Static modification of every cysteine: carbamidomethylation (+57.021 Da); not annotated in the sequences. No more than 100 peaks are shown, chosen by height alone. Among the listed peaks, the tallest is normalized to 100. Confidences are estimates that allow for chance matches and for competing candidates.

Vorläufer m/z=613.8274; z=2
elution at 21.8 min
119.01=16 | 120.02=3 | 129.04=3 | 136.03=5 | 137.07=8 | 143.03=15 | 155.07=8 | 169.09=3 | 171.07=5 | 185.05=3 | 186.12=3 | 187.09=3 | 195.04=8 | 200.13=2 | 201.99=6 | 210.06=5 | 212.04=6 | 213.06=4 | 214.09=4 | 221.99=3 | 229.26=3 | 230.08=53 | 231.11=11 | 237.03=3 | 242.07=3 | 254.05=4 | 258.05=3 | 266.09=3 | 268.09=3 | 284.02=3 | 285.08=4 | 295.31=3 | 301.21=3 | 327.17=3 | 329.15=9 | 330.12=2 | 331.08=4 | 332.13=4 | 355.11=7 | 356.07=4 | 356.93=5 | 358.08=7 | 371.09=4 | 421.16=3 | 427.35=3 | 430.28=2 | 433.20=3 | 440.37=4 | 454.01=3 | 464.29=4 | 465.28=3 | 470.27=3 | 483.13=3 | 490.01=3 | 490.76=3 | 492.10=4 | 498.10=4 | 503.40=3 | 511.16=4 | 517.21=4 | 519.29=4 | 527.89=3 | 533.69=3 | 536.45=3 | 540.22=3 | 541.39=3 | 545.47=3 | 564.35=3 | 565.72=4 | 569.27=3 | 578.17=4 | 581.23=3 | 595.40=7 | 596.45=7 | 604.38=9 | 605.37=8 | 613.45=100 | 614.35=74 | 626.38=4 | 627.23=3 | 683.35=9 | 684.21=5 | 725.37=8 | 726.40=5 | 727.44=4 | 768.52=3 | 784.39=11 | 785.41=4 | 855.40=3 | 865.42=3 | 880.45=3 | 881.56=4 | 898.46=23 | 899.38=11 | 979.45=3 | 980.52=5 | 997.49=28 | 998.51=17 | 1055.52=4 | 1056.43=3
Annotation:
  155.07 y1 +K[Label:13C(6)15N(2)]
  440.37 y4 +SVV
  569.27 y5 +E
  626.38 y6 +G
  683.35 y7 +G
  784.39 y8 +T
  898.46 y9 +N
  997.49 y10 +V
  230.08 b2 +TQ
  329.15 b3 +V
  137.07 y1-H2O
  880.45 y9-H2O
  979.45 y10-H2O
  980.52 y10-NH3
  212.04 b2-H2O
  1055.52 b11-NH3
  201.99 a2
  301.21 a3
  684.21 y7 isotope
  785.41 y8 isotope
  899.38 y9 isotope
  998.51 y10 isotope
  1056.43 b11-NH3 isotope
Peptide call: TQVNTGGESVVK[Label:13C(6)15N(2)]
Confidence: 99%
Alternatives: none close
PTMs: a heavy SILAC label on K12; Molecular formula: C44[13C]6H87N13[15N]2O20; Monoisotopic mass: 1225.6394 Da; Explained intensity: 32%; Backbone bonds with an ion: 8 of 11; Source protein: Mediator of RNA polymerase II transcription subunit 14 (RGR1, P19263); Order not fixed by the main ion series: T1-Q2, S9-V11

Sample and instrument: The sample analysed here came from Saccharomyces cerevisiae. Recorded for this sample: material: chromatin fraction. Protease for the digest: trypsin. The instrument was Orbitrap Fusion, and the fragmentation method was HCD. Fragment m/z values are accurate only to about 0.5.